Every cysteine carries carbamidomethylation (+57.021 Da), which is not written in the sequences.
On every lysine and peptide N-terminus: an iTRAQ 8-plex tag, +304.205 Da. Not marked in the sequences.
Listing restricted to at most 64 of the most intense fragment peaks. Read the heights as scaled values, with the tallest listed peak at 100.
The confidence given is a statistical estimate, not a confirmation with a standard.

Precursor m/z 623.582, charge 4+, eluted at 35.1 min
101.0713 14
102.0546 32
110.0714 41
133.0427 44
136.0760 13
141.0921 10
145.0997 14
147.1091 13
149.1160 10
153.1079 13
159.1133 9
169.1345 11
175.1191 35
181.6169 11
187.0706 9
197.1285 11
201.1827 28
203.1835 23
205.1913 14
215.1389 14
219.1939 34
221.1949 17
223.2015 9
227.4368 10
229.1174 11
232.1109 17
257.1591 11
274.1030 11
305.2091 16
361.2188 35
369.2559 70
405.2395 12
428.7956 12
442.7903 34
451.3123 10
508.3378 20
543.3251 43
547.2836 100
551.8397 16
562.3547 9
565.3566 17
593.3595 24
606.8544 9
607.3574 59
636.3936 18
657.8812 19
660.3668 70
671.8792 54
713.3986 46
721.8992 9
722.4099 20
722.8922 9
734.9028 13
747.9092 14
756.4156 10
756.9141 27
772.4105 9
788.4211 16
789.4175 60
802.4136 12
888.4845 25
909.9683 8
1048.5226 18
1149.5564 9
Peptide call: KFSNQETCVEIGESVR
Confidence: firm, 99%
Monoisotopic mass: 2490.2998 Da
Explained intensity: 57%
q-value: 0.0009
Measured neutral mass: 2490.299 Da
Peaks accounted for:
101.0713: immonium Q
102.0546: immonium E
133.0427: immonium C(cam)
175.1191: y1
187.0706: int(GE)
229.1174: int(VE)
257.1591: y2-NH3
274.1030: int(GES)
361.2188: y3
369.2559: b1^2+
442.7903: b2^2+
543.3251: b4^2+
547.2836: y5
607.3574: b5^2+
660.3668: y6
671.8792: b6^2+
713.3986: b7-H2O^2+
722.4099: b7^2+
789.4175: y7
802.4136: b8^2+
888.4845: y8
1048.5226: y9
1149.5564: y10

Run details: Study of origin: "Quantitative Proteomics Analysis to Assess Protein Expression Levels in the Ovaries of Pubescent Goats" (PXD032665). Sample organism: Capra hircus. Sample conditions: strain: Anhui white goat; material: ovary; itraq mix: prepubertal and pubertal ovaries. Enzymatic digestion was performed using trypsin. MS instrument: Q Exactive HF.